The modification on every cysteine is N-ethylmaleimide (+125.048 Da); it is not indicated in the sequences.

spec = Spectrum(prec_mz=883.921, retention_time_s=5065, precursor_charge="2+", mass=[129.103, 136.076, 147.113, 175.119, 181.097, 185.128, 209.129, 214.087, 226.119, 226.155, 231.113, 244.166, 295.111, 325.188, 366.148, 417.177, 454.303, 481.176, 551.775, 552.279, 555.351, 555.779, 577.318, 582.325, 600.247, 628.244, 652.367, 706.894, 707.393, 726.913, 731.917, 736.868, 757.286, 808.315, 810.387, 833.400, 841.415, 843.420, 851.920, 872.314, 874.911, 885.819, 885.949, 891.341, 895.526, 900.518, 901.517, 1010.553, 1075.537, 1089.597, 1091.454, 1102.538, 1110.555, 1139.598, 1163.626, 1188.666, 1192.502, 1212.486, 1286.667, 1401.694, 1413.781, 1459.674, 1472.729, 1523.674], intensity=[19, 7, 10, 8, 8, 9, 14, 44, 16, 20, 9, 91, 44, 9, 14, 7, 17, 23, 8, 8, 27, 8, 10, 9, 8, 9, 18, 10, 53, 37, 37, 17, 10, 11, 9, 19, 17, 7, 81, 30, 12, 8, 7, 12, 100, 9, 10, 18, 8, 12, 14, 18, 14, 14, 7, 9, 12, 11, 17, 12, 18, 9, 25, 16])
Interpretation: FM[Oxidation]ADFEDPKDTPLPK
Confidence in the match: firm
Other candidates: none close
Chemical formula: C80H119N17O26S | Monoisotopic mass: 1765.8233 Da | Matched intensity: 59% | Bonds covered: 11 of 14 | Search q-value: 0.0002 | Species: Drosophila melanogaster | Stretches of unproven order: P8-D10, P12-L13
Peak identities: y1 (147.113); y2 (244.166); y4 (454.303); y5 (555.351); y8 (895.526); y9 (1010.553); y10 (1139.598); y11 (1286.667); y12 (1401.694); y13 (1472.729); y13^2 (736.868); y14^2 (810.387); b2 (295.111); b3 (366.148); b4 (481.176); b5 (628.244); b6 (757.286); b7 (872.314); b10 (1212.486); b13 (1523.674); y1-H2O (129.103); y2-H2O (226.155); y6-H2O (652.367); b2-CH4SO (231.113); b4-CH4SO (417.177); b7-CH4SO (808.315); b13-CH4SO (1459.674); a5 (600.247); precursor-CH4SO^2 (851.920); precursor-H2O^2 (874.911)

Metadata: Sample: Drosophila melanogaster. Conditions of this sample: strain: S2R+; material: cells; silac mix: Hakai knockdown (heavy) vs lacZ control knockdown (light), forward. The digestion used trypsin. Instrument: Q Exactive Plus, HCD.